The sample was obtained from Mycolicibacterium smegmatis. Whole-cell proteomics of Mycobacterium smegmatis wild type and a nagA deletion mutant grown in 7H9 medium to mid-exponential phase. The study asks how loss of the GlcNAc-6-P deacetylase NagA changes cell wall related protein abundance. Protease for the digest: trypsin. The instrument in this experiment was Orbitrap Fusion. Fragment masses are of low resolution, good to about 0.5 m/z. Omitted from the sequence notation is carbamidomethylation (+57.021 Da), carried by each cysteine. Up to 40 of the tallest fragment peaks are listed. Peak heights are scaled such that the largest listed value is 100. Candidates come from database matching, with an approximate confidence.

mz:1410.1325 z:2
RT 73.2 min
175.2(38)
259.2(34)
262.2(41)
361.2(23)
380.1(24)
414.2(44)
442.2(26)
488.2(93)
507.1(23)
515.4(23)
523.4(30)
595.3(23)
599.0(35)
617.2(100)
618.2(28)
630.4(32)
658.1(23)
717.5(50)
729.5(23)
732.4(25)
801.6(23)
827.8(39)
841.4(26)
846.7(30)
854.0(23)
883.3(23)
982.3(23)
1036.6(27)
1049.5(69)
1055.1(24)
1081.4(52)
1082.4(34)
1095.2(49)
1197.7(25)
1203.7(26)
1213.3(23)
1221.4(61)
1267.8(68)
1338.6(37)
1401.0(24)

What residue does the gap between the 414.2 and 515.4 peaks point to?
The distance between the peaks is 101.2, which fits the residue mass of threonine (T), 101.0.

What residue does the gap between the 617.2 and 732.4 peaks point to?
The separation is 115.2, consistent with aspartate (D) at residue mass 115.0.

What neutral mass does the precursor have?
Using (m/z − 1.00728) × 2, the mass is 2818.250 Da.

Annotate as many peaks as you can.
m/z 175.2: y1
m/z 262.2: y2
m/z 488.2: y4
m/z 617.2: y5
m/z 732.4: y6
m/z 1049.5: y9
m/z 1221.4: y11
m/z 1203.7: y21++
m/z 414.2: b4
m/z 515.4: b5
m/z 717.5: b7
m/z 982.3: b9
m/z 1081.4: b10
m/z 1267.8: b11
m/z 1338.6: b12
m/z 1401.0: precursor-H2O++
m/z 618.2: y5 isotope
m/z 1082.4: b10 isotope

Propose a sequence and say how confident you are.
1) GIKDTSDQHVWAFLGDGEMDEPESR | confident, 99%

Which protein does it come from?
Pyruvate dehydrogenase E1 component (aceE, A0R0B0), residues 245 to 269.

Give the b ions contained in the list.
b4, b5, b7, b9, b10, b11 and b12.

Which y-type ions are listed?
y1, y2, y4, y5, y6, y9, y11 and y21.

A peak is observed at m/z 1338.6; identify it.
Peak at m/z 1338.6, assigned b12: the first 12 residues (GIKDTSDQHVWA), charge 1+.